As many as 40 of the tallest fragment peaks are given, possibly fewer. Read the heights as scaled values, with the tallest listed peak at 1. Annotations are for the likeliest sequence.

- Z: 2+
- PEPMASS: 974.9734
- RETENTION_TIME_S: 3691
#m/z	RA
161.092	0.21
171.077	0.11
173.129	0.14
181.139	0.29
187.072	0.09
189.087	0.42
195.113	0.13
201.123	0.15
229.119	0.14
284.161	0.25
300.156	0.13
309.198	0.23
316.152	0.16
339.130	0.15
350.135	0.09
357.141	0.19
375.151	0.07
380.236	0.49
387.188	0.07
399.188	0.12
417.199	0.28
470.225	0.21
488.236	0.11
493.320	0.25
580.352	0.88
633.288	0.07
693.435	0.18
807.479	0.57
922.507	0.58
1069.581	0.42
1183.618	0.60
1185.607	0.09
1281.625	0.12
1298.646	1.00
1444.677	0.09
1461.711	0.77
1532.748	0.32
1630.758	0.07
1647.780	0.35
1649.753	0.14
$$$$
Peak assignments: {"181.14": "y1 +R[+6.0201]", "309.20": "y2 +Q", "380.24": "y3 +A", "493.32": "y4 +L", "580.35": "y5 +S", "693.44": "y6 +I", "807.48": "y7 +N", "922.51": "y8 +D", "1069.58": "y9 +F", "1183.62": "y10 +N", "1298.65": "y11 +D", "1461.71": "y12 +Y", "1532.75": "y13 +A", "1647.78": "y14 +D", "189.09": "b2 +TS", "417.20": "b4 +ID", "488.24": "b5 +A", "1281.63": "y11-NH3", "1444.68": "y12-NH3", "1630.76": "y14-NH3", "171.08": "b2-H2O", "284.16": "b3-H2O", "399.19": "b4-H2O", "470.23": "b5-H2O", "633.29": "b6-H2O", "161.09": "a2", "173.13": "int SI-CO", "187.07": "int DA", "201.12": "int SI", "229.12": "int ID", "300.16": "int IDA", "316.15": "int SID", "350.14": "int DAY", "387.19": "int SIDA"}
Rank 1: TSIDAYDNFDNISLAQR[+6.0201] [secure]
Theoretical neutral mass: 1947.9270 Da | Backbone bonds with an ion: 15 of 16 | From protein: Clathrin heavy chain 1 (CLTC, Q00610) | Residues: 1482-1498 | Observed mass: 1947.932 Da | Order not shown by the fragments: T1-S2

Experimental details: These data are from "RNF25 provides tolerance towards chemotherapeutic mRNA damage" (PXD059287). Species of origin: Homo sapiens. The peptides come from proteins digested with trypsin. MS/MS on Q Exactive Plus, fragmentation by HCD.